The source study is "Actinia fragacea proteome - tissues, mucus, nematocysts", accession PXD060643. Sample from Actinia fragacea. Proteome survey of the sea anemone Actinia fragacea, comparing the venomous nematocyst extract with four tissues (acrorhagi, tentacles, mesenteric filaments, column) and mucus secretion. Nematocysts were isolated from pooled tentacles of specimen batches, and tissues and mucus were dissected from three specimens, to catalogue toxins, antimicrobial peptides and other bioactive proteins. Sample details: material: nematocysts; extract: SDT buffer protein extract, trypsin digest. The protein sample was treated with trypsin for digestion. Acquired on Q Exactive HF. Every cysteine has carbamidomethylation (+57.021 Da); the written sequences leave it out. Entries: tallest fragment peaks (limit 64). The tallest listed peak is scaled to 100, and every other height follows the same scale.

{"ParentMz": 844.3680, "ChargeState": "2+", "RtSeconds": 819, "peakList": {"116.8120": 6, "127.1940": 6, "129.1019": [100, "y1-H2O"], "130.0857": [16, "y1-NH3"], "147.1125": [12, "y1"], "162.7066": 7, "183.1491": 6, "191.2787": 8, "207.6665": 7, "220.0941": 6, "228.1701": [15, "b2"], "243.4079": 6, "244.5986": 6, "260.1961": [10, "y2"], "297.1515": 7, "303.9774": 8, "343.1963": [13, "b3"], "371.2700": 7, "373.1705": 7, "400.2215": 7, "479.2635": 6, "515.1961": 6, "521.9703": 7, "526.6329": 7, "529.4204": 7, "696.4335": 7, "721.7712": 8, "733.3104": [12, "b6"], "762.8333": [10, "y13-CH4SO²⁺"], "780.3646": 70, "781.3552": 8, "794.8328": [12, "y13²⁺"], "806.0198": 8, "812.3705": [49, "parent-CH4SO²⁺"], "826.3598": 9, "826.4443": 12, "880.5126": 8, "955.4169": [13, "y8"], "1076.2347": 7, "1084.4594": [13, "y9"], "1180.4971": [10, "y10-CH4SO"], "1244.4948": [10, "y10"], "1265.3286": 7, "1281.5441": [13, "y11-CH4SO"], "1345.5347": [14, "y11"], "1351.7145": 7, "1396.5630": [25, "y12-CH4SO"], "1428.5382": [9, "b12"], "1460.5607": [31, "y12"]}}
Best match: VKDTCEGTTM[+15.9949]CEIK
Assignment confidence: very high
Elemental formula: C66H114N18O27S3
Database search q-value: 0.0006
Observed mass: 1686.721 Da
Stretches of unproven order: G7-E12